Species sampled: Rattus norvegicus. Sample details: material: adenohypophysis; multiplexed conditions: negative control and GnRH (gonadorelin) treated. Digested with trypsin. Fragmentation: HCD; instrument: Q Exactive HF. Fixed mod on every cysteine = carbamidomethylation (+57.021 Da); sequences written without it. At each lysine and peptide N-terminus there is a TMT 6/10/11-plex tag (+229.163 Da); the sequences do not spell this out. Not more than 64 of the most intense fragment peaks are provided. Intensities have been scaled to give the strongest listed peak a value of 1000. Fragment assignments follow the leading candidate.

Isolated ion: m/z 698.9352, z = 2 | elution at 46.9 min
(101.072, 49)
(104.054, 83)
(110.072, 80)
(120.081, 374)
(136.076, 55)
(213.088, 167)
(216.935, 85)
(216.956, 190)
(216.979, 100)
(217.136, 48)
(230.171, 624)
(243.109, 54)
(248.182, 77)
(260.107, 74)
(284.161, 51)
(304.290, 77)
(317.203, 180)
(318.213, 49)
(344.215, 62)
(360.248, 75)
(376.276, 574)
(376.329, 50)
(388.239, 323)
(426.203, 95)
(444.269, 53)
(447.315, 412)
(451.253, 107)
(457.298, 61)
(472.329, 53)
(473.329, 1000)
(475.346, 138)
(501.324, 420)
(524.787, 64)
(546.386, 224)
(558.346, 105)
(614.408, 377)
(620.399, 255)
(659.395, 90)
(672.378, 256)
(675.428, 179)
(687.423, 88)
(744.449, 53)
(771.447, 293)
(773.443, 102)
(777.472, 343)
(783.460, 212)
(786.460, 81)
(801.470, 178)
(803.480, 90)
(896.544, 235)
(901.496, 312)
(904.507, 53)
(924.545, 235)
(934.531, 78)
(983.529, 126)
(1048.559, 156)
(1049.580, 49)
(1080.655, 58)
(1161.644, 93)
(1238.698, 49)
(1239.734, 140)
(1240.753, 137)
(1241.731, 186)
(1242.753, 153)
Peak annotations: Imm-F at 120.081 | Imm-Y at 136.076 | tag ion at 230.171 | b1 at 317.203 | a2 at 360.248 | y1 at 376.276 | b2 at 388.239 | y2 at 473.329 | b3 at 501.324 | b4 at 614.408 | y3 at 620.399 | b5 at 777.472 | y4 at 783.460 | y5 at 896.544 | b6 at 924.545
Best hit: SAILYFPK - confident, 99%
PTMs: only the fixed ones; Molecular formula: C63[13C]8H111N11[15N]2O15; Monoisotopic mass: 1395.8532 Da; Mass error: +1.9 ppm; Explained intensity: 49%; Protein: Alpha-1-antiproteinase (Serpina1, P17475); Protein positions: 301-308; Neutral mass: 1395.856 Da; Order not fixed by the main ion series: none